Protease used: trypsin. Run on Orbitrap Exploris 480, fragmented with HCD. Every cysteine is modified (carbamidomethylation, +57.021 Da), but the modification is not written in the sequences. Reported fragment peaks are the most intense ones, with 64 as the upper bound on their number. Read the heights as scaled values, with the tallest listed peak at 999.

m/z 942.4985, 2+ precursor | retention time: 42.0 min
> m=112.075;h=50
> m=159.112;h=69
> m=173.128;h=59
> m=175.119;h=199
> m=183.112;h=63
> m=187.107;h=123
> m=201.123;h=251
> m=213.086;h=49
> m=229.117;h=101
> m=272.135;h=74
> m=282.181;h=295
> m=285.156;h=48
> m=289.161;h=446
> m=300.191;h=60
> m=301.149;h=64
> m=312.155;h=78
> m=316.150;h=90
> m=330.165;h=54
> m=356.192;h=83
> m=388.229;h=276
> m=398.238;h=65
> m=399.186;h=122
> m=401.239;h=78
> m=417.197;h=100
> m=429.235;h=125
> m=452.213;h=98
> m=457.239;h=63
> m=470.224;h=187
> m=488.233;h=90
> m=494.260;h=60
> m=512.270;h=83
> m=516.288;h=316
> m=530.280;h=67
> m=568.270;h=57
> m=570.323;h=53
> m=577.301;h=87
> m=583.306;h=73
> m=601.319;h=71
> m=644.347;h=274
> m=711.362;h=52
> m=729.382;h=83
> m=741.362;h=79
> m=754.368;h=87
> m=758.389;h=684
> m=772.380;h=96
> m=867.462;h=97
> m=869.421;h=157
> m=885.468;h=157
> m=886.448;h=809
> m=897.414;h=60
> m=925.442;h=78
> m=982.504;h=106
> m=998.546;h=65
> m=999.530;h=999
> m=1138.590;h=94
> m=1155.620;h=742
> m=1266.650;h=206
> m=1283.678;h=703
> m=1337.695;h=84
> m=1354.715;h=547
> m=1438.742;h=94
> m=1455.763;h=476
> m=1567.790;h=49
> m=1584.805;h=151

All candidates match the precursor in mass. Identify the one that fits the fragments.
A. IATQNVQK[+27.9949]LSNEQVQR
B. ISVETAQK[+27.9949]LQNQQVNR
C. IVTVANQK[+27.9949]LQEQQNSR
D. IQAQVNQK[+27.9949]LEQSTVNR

B, sequence ISVETAQK[+27.9949]LQNQQVNR. The matched b and y ions number 2 for A, 21 for B, 1 for C and 3 for D.

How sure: strong, 90%
Ion assignments: 159.112 int SV-CO, 173.128 a2+, 175.119 y1+, 183.112 b2-H2O+, 187.107 int SV, 201.123 b2+, 229.117 int VE, 272.135 y2-NH3+, 282.181 b3-H2O+, 285.156 int QK[+27.9949], 289.161 y2+, 300.191 b3+, 301.149 int TAQ, 312.155 int VET-H2O, 316.150 int SVE, 330.165 int VET, 356.192 int AQK[+27.9949], 388.229 y3+, 398.238 int QK[+27.9949]L, 401.239 a4+, 417.197 int SVET, 429.235 b4+, 457.239 int TAQK[+27.9949], 512.270 b5-H2O+, 516.288 y4+, 530.280 b5+, 583.306 b6-H2O+, 601.319 b6+, 644.347 y5+, 711.362 b7-H2O+, 729.382 b7+, 741.362 y6-NH3+, 758.389 y6+, 867.462 b8-H2O+, 869.421 y7-NH3+, 885.468 b8+, 886.448 y7+, 982.504 y8-NH3+, 998.546 b9+, 999.530 y8+, 1138.590 y9-NH3+, 1155.620 y9+, 1266.650 y10-NH3+, 1283.678 y10+, 1337.695 y11-NH3+, 1354.715 y11+, 1438.742 y12-NH3+, 1455.763 y12+, 1567.790 y13-NH3+, 1584.805 y13+